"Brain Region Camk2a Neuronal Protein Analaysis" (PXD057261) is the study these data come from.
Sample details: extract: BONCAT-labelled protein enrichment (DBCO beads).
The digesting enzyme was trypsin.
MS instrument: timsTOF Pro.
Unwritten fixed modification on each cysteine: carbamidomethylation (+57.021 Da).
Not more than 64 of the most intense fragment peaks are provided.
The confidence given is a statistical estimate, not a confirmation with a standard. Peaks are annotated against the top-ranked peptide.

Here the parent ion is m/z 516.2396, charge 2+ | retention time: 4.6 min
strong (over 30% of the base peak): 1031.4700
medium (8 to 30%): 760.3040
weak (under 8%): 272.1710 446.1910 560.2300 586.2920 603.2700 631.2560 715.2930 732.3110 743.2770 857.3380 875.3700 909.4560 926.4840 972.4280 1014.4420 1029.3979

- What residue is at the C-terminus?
  R, that is, arginine.

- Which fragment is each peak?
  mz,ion
272.1710,y2 +PR
586.2920,y5 +NAE
875.3700,y7 +CE
560.2300,b4
631.2560,b5 +A
760.3040,b6 +E
743.2770,b6-NH3
603.2700,a5
732.3110,a6
1031.4700,p

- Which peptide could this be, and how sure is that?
  1. RCENAEPR	secure

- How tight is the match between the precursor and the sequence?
  Theory gives m/z 516.2380; the error is then +3.1 ppm.

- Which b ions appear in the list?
  b4, b5 and b6.

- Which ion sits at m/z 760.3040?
  At m/z 760.3040 the ion is b6, which denotes the first 6 residues (RCENAE), charge 1+.